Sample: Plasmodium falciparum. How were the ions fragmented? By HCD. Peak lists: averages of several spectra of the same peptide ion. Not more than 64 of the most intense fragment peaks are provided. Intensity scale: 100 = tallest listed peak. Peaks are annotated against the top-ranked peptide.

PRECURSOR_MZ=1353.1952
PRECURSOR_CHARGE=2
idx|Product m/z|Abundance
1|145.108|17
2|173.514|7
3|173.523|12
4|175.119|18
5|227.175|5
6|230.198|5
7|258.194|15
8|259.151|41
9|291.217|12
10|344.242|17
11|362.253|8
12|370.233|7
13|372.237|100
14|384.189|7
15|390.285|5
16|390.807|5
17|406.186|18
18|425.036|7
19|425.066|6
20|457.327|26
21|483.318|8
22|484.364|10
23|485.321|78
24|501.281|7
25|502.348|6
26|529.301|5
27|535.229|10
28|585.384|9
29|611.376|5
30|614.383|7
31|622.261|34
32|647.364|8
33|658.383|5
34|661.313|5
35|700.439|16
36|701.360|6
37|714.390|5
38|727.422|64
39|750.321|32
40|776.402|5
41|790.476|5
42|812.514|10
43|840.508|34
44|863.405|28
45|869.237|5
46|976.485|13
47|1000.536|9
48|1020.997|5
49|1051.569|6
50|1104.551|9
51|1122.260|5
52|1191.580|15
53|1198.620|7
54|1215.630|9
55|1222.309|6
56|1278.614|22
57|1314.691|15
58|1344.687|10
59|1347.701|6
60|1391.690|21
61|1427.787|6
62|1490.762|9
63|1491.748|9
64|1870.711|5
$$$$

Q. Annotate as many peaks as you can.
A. 145.108: tag ion | 175.119: y1 | 227.175: int(LI) | 259.151: b1 | 344.242: a2 | 372.237: b2 | 406.186: y3 | 457.327: a3 | 485.321: b3 | 535.229: y4 | 622.261: y5 | 727.422: b5 | 750.321: y6 | 812.514: a6 | 840.508: b6 | 863.405: y7 | 976.485: y8 | 1000.536: b7 | 1104.551: y9 | 1191.580: y10 | 1215.630: b9 | 1278.614: y11 | 1314.691: b10 | 1344.687: parent-NH3(2+) | 1391.690: y12 | 1427.787: b11 | 1490.762: y13 | 1491.748: y13 13C

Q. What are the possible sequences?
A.
- [iTRAQ4plex]-NLIQNLC[Carbamidomethyl]SQVLSSQLLQSEC[Carbamidomethyl]AR (confident, 99%)

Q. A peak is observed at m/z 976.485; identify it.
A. m/z 976.485 is assigned as y8, that is, the last 8 residues (LLQSECAR), charge 1+.